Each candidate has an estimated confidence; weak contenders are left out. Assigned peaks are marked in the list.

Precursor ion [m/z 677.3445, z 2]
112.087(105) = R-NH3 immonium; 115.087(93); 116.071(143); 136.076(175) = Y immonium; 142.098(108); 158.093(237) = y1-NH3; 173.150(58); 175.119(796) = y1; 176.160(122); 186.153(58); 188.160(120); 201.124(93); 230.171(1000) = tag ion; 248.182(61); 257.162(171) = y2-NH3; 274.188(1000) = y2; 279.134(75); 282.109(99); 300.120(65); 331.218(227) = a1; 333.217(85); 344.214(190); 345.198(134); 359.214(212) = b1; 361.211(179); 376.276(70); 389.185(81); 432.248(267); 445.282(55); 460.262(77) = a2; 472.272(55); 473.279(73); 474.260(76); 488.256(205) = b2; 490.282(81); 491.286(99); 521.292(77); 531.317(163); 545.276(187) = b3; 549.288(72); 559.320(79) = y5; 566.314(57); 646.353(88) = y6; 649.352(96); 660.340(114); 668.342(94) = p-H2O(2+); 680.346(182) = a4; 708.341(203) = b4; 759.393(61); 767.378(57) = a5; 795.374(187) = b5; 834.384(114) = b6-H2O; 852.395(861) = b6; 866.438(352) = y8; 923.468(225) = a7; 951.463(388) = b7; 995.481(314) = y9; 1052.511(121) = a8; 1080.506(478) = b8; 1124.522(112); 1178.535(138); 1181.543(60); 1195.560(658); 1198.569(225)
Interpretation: [TMT6plex]-EEGYSGVEVR [near certain]
Chemical formula: C55[13C]4H93N14[15N]O21
Calculated monoisotopic mass: 1352.6775 Da
Mass error: -2.3 ppm
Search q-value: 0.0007
Species: Saccharomyces cerevisiae
Observed mass: 1352.674 Da

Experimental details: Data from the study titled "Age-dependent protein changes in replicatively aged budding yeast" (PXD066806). Organism of origin: Saccharomyces cerevisiae. Nuclei isolated with a kit, bead-beaten in urea buffer, reduced, alkylated, methanol/chloroform precipitated, trypsin digested, C18 desalted, TMT labelled and pooled; nano C18 LC, 2 h gradient, Q Exactive HF-X, HCD MS2. The enzyme used for digestion was trypsin.